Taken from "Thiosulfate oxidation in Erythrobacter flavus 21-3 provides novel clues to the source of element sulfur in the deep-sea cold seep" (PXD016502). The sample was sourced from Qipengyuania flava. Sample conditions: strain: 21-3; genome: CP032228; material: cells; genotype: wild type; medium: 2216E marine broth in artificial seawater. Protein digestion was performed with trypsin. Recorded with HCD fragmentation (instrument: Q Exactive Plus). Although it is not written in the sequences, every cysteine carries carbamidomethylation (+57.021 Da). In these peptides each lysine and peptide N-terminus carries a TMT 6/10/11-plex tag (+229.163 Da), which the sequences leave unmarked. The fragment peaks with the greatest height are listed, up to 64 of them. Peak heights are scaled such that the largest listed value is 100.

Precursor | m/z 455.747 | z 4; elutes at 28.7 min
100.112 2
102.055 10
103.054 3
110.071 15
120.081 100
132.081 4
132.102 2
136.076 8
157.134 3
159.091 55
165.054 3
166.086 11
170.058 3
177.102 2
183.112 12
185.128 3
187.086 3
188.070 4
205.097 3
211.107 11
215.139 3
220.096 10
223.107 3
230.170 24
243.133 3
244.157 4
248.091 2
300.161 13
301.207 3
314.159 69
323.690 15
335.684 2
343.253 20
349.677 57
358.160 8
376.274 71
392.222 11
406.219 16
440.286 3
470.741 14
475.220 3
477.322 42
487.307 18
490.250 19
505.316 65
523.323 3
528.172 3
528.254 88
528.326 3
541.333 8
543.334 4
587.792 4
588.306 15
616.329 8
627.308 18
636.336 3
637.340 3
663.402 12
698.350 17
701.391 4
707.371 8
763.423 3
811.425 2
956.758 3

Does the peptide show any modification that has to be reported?
None to report.

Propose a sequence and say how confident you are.
MEHALEDFLEK
Assignment confidence: secure

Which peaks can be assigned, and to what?
102.055 [imm. E]; 110.071 [imm. H]; 120.081 [imm. F]; 157.134 [internal-AL-CO]; 185.128 [internal-AL]; 215.139 [internal-LE-CO]; 230.170 [whole tag]; 243.133 [internal-LE]; 244.157 [y2-H2O++]; 314.159 [b3++]; 349.677 [b4++]; 358.160 [internal-LED]; 376.274 [y1+]; 406.219 [b5++]; 470.741 [b6++]; 487.307 [y2-H2O+]; 490.250 [b2+]; 505.316 [y2+]; 528.254 [b7++]; 627.308 [b3+]; 698.350 [b4+]; 811.425 [b5+]

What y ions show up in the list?
y1 and y2.

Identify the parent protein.
Uncharacterized protein (D0Y83_00350, A0A5P6N9R7), residues 191 to 201.

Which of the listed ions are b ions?
b2, b3, b4, b5, b6 and b7.